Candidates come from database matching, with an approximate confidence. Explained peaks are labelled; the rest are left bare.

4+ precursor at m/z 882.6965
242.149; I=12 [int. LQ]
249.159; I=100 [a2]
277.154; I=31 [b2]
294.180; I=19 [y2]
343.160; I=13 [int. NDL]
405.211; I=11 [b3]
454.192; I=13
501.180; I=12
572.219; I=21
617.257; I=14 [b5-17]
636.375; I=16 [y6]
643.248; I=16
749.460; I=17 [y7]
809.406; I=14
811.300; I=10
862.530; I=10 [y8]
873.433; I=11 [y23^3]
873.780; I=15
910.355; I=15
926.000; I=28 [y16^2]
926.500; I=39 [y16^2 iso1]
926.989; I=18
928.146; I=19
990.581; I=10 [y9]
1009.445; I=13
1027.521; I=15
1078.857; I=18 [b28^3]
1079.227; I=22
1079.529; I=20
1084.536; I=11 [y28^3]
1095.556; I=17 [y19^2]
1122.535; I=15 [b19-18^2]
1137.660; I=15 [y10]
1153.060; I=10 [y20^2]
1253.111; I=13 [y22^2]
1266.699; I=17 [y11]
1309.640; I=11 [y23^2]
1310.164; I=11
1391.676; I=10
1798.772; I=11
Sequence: YLQNDLYITVDHSDPEETKEFQLLASALFK (prob. 0.90)
Theoretical neutral mass: 3526.7508 Da
Precursor error: +1.7 ppm
Explained intensity: 64%
Protein: Muskelin (MKLN1, Q9UL63)

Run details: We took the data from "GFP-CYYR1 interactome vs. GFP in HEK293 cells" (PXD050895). Origin (species): Homo sapiens. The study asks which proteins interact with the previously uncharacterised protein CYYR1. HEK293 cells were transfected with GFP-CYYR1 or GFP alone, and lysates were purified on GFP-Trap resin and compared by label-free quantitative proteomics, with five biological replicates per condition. Sample details: strain: HEK293; material: cell lysate; extract: GFP-Trap affinity pull-down. The proteins underwent trypsin digestion. Mass spectrometer: Q Exactive HF-X. Fragmentation method: HCD.